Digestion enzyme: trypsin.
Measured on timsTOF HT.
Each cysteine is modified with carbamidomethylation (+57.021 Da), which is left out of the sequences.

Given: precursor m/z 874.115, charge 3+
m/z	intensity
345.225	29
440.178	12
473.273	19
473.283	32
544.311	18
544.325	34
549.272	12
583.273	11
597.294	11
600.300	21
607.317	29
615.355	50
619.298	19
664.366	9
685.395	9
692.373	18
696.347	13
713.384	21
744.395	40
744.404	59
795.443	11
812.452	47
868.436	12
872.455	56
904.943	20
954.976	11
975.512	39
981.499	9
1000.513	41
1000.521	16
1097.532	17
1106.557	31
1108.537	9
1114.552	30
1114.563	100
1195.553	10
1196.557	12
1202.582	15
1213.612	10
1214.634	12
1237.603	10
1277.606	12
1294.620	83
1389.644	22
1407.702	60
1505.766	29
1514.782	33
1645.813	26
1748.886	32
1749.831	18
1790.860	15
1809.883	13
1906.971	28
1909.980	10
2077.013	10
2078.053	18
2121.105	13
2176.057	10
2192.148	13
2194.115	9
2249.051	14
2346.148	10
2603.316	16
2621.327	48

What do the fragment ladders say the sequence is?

The uncharged mass of the precursor at m/z 874.115 (3+) is 2619.323 Da.

y series (read from the C-terminus; start 19.018, water plus a proton):
y? 345.225: +326.207 = an unassigned stretch
y? 473.283: +128.058 = Q
y? 544.325: +71.042 = A
y? 615.355: +71.030 = A
y? 744.404: +129.049 = E
y? 872.455: +128.051 = Q
y? 1000.513: +128.058 = Q
y? 1114.563: +114.050 = N
y? 1514.782: +400.219 = an unassigned stretch
y? 1645.813: +131.031 = M
y? 2078.053: +432.240 = an unassigned stretch
Whole peptide (MH+) minus the last y ion: 542.28 = an unassigned stretch

b ions in order from the N-terminus, measured from a proton (1.007):
b? 600.300: +599.293 = an unassigned stretch
b? 713.384: +113.084 = L/I
b? 812.452: +99.068 = V
b? 975.512: +163.060 = Y
b? 1106.557: +131.045 = M
b? 1237.603: +131.046 = M
b? 1294.620: +57.017 = G
b? 1407.702: +113.082 = L/I
b? 1748.886: +341.184 = an unassigned stretch
b? 2077.013: +328.127 = an unassigned stretch

Given the precursor mass, the b ion at 600.300 and the y ion at 2078.053 break bonds that are 57.02 apart: G
Given the precursor mass, the b ion at 1407.702 and the y ion at 1114.563 break bonds that are 99.07 apart: V

Sequence with mass gaps: {542.28}GLVYMMGLVNQQEAAQ{326.207}. Mass does not tell L from I, so L stands for either.

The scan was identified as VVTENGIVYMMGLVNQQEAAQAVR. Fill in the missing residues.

- VVTEN: calculated 542.270, observed 542.28
- AVR: calculated 326.207, observed 326.207
Whole peptide: calculated 2619.315 Da, measured 2619.323.

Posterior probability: 0.99
Fragment annotation: {"1114.563": "y10", "1294.620": "b12", "1407.702": "b13", "744.404": "y7", "872.455": "y8", "615.355": "y6", "812.452": "b8", "1000.513": "y9", "975.512": "b9", "544.325": "y5", "1514.782": "y14", "1748.886": "b16", "473.283": "y4", "1106.557": "b10", "345.225": "y3", "607.317": "y11++", "1645.813": "y15", "600.300": "b6", "713.384": "b7", "904.943": "y16++", "2078.053": "y19", "692.373": "y13++", "1097.532": "y10-NH3", "1202.582": "y22-H2O++", "1790.860": "y16-H2O", "696.347": "b7-NH3", "1277.606": "b12-NH3", "549.272": "y10-NH3++", "868.436": "prec-NH3+++", "583.273": "b6-NH3", "2077.013": "b19", "1237.603": "b11"}